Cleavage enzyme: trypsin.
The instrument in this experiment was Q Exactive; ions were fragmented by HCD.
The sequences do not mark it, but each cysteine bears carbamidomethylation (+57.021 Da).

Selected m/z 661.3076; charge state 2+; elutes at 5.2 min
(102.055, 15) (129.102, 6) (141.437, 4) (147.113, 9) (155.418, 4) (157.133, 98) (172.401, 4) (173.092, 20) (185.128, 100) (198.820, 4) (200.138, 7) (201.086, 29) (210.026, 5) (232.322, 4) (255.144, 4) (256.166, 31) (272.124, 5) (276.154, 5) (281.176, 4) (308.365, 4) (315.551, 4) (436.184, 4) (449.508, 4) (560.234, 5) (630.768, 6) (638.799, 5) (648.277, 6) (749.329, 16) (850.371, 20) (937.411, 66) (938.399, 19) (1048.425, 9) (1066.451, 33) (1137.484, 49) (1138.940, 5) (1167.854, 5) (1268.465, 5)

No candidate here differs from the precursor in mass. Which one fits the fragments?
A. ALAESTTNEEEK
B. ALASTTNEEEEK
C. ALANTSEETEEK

Which one? A, ALAESTTNEEEK. Matches among the b and y ions: 10 for A, 6 for B and 6 for C.

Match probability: 99%
Marked peaks: 102.055 [imm. E], 129.102 [y1-18], 147.113 [y1], 157.133 [a2], 173.092 [internal AE-28], 185.128 [b2], 201.086 [internal AE], 256.166 [b3], 276.154 [y2], 560.234 [y10-18^2], 648.277 [y5], 749.329 [y6], 850.371 [y7], 937.411 [y8], 1066.451 [y9], 1137.484 [y10]